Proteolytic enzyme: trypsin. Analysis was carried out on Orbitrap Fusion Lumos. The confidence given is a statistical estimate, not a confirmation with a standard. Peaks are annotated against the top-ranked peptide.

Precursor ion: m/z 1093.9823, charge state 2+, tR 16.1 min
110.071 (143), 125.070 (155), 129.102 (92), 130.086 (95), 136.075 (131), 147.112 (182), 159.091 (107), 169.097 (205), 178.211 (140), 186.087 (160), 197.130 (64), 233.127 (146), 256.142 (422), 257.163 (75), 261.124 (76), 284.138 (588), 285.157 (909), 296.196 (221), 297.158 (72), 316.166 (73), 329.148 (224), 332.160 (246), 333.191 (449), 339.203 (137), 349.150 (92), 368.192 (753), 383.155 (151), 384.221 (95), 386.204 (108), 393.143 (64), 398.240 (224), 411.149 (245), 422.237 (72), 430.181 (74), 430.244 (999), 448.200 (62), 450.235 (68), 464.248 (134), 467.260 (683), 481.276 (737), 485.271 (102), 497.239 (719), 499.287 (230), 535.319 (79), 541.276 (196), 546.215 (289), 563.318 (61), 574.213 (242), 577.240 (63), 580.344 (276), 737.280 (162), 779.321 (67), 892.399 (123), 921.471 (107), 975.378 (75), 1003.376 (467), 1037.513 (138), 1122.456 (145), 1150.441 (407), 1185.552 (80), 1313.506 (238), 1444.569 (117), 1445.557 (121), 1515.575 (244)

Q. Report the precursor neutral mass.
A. With 1.00728 as the proton mass, (m/z − 1.00728) × 2 = 2185.950 Da.

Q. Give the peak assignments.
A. y3 (430.24), b8 (1003.38), y2 (333.19), b9 (1150.44), a5 (546.22), b4 (411.15), b12 (1515.58), b5 (574.21), b10 (1313.51), y4-18 (541.28), y1 (147.11), b6 (737.28), a4 (383.16), a9 (1122.46), imm H (110.07), y8 (1037.51), imm Y (136.08), b11 (1444.57), imm W (159.09), y1-17 (130.09), y1-18 (129.10), a8 (975.38), y2-17 (316.17), b4-18 (393.14), int. YEHF (577.24), int. HFY (448.20)

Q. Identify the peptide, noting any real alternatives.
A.
#1 (pyro)-QDSPYYEHFYMALEPWK - 99%

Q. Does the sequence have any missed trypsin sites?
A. No.

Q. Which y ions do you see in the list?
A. y1, y2, y3 and y8.

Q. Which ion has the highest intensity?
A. m/z 430.244 is due to y3, that is, the last 3 residues (PWK), charge 1+.